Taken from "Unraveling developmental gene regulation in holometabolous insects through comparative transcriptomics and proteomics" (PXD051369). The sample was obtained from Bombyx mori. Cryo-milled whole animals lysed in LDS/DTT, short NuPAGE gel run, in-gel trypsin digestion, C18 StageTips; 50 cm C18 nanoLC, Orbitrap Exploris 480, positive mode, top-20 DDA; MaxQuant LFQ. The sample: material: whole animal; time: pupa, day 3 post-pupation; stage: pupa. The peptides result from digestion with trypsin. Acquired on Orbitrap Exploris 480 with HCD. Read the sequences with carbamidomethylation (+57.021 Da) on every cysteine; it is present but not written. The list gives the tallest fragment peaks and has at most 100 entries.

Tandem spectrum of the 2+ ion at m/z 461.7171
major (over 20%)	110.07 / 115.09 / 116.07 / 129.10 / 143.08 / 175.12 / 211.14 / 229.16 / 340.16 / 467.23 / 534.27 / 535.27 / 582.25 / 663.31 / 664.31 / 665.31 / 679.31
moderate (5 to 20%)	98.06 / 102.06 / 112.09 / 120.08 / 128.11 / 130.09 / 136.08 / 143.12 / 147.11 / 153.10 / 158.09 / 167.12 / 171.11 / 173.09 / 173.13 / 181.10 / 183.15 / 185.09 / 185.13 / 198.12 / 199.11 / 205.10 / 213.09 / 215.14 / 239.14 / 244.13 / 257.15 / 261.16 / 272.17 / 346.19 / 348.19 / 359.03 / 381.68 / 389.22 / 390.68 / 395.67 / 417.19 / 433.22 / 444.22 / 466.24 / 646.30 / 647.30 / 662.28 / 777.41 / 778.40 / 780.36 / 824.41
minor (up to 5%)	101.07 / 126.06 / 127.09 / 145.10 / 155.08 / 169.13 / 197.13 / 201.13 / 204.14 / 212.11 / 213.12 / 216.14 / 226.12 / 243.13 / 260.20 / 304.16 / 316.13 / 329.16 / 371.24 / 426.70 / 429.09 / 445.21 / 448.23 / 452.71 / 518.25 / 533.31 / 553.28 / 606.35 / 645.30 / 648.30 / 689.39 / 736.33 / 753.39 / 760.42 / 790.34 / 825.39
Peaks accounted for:
- y5, 679.31
- y5++, 340.16
- y4, 582.25
- b2, 143.08
- y1, 175.12
- y3, 467.23
- a2, 115.09
- b3, 244.13
- y6, 780.36
- immonium Y, 136.08
- y7-H2O++, 417.19
- y6-H2O++, 381.68
- immonium E, 102.06
- y1-NH3, 158.09
- y5-NH3, 662.28
- y6++, 390.68
- immonium R-NH3, 112.09
- y2, 304.16
- precursor-H2O++, 452.71
- b3-H2O, 226.12
Call: AATPDYER 0.99
Molecular formula: C39H59N11O15
Theoretical neutral mass: 921.4192 Da
Mass error: +0.5 ppm
Intensity explained: 35%
Bonds covered: 6 of 7
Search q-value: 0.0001
Measured neutral mass: 921.420 Da
Order not fixed by the main ion series: none